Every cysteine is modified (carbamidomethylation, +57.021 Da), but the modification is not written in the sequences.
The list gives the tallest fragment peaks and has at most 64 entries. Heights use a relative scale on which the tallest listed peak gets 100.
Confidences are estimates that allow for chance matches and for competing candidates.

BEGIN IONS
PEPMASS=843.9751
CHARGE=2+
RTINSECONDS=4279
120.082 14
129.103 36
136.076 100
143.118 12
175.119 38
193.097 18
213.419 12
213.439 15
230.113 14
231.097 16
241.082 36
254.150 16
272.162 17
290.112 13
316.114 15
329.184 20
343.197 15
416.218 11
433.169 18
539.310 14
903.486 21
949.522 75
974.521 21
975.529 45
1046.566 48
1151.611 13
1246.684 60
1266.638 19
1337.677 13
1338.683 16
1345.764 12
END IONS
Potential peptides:
- LSAAVSLAASSAGVDVIR, probable, 90%
Molecular formula: C72H127N21O25 | Precursor mass error: +2.6 ppm | Order not shown by the fragments: L1-A3, V5-A8, S10-I17
Fragment ions:
y(1)	175.119
b(3)-H2O	254.150
b(3)	272.162
b(4)	343.197
y(9)	903.486
y(10)	974.521

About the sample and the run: The biological source of the sample is Microbacterium sp. Sample details: strain: HG3. Digest: trypsin. Run on Q Exactive HF.